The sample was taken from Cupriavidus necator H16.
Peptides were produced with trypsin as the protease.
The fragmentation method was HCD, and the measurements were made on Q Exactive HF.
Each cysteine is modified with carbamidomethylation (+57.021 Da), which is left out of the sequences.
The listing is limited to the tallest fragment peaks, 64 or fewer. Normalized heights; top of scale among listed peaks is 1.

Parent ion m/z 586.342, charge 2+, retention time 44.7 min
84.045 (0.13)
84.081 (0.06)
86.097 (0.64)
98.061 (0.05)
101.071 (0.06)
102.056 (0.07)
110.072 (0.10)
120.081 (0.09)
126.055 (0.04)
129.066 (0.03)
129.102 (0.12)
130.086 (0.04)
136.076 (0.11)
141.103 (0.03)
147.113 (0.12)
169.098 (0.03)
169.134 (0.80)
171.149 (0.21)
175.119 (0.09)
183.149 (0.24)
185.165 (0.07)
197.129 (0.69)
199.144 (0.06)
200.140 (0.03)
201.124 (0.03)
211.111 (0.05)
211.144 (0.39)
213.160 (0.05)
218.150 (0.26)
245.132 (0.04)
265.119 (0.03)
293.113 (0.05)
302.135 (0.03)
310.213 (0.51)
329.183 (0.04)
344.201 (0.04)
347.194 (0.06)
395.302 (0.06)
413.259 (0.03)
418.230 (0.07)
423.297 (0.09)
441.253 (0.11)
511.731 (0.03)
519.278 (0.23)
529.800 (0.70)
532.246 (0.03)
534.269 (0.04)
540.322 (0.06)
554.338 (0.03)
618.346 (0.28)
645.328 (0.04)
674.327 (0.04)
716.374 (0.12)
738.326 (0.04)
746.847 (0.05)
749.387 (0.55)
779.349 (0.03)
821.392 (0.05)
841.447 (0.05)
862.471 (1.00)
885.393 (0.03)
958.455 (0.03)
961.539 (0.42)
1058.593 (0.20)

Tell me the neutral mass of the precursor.
The m/z less the proton mass (1.00728), all multiplied by 2, is 1170.669 Da.

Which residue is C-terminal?
K = lysine.

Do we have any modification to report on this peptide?
Modifications to report: none.

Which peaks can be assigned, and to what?
m/z 862.47: y8
m/z 169.13: internal-PV-CO
m/z 529.80: y10²⁺
m/z 197.13: internal-PV
m/z 86.10: Imm-L/I
m/z 749.39: y7
m/z 310.21: b3
m/z 961.54: y9
m/z 211.14: b2
m/z 618.35: y6
m/z 218.15: y2
m/z 183.15: a2
m/z 519.28: y5
m/z 1058.59: y10
m/z 84.05: Imm-E-H2O
m/z 129.10: y1-H2O
m/z 147.11: y1
m/z 441.25: internal-PVLM
m/z 423.30: b4
m/z 418.23: y4
m/z 185.17: internal-VL-CO
m/z 102.06: Imm-E
m/z 540.32: internal-PVLMV
m/z 347.19: y3
m/z 84.08: Imm-K-NH3
m/z 395.30: a4
m/z 213.16: internal-VL
m/z 130.09: y1-NH3
m/z 329.18: y3-H2O
m/z 344.20: internal-VLM
m/z 245.13: internal-LM
m/z 201.12: y2-NH3
m/z 302.14: internal-TAE
m/z 200.14: y2-H2O
m/z 554.34: b5

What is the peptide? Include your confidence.
* IPVLMVTAEAK - near certain

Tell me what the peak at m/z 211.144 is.
Assignment for m/z 211.144: b2, i.e. the first 2 residues (IP), charge 1+.